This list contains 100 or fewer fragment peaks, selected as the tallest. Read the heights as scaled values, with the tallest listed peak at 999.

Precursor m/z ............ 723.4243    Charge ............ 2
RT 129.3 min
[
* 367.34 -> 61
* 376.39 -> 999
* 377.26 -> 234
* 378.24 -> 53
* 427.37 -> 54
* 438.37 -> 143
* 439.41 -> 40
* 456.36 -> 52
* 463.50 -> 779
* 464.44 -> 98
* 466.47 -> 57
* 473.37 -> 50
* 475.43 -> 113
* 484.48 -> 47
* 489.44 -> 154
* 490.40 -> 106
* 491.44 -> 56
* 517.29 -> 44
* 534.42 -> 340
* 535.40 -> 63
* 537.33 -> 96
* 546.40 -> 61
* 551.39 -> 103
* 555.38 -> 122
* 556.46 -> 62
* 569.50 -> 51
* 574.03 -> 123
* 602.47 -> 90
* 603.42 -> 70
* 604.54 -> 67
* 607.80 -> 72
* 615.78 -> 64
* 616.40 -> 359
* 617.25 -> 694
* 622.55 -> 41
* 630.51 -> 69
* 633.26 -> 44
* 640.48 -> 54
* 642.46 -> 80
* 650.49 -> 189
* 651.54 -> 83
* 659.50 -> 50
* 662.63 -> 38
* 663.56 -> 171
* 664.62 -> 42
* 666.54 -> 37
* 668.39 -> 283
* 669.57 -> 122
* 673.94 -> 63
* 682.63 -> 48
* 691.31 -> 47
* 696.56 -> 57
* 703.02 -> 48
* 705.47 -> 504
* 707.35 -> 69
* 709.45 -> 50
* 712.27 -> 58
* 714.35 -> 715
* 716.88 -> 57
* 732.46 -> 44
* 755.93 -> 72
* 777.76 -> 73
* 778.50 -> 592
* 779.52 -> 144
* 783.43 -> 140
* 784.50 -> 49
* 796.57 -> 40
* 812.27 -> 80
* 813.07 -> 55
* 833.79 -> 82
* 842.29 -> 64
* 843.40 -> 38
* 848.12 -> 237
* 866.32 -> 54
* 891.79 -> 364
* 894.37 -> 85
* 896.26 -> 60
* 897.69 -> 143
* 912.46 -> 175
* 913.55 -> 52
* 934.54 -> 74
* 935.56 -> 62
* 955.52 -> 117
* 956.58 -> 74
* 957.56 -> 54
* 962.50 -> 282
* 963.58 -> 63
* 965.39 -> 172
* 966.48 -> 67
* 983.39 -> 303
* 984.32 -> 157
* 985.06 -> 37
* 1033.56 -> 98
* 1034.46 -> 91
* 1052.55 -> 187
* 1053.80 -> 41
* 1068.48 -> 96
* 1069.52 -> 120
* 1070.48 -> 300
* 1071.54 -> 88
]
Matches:
#1 VSILAAIDEASK(tmt) (confident)
Elemental formula: C61[13C]4H113N14[15N]O21
Backbone bonds with an ion: 9 of 11
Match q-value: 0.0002
Source protein: Apolipoprotein A-I (APOA1, P15497)
Protein positions: 249-260
Species: Bos taurus
Neutral mass: 1444.834 Da
Order taken from the database: V1-I3
Peak annotations: 376.39 [y(1) +K(tmt)]; 463.50 [y(2) +S]; 534.42 [y(3) +A]; 663.56 [y(4) +E]; 778.50 [y(5) +D]; 891.79 [y(6) +I]; 962.50 [y(7) +A]; 1033.56 [y(8) +A]; 574.03 [y(9)++ +L]; 484.48 [b(5)]; 555.38 [b(6) +A]; 668.39 [b(7) +I]; 783.43 [b(8) +D]; 912.46 [b(9) +E]; 983.39 [b(10) +A]; 1070.48 [b(11) +S]; 466.47 [b(5)-H2O]; 537.33 [b(6)-H2O]; 650.49 [b(7)-H2O]; 1052.55 [b(11)-H2O]; 456.36 [a(5)]; 714.35 [p-H2O++]; 377.26 [y(1) isotope]; 464.44 [y(2) isotope]; 535.40 [y(3) isotope]; 651.54 [b(7)-H2O isotope]; 664.62 [y(4) isotope]; 669.57 [b(7) isotope]; 779.52 [y(5) isotope]; 784.50 [b(8) isotope]; 913.55 [b(9) isotope]; 963.58 [y(7) isotope]; 984.32 [b(10) isotope]; 1071.54 [b(11) isotope]

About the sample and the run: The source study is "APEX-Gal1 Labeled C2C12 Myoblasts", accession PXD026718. In terms of species, the sample is from Mus musculus. Experimental condition: strain: C2C12; material: myoblast cells; treatment: APEX-galectin-1 proximity labeling; extract: streptavidin enrichment of biotinylated proteins. For digestion, trypsin was used. Acquisition details: instrument Orbitrap Fusion, fragmentation CID. Fragment tolerance: 0.5 m/z.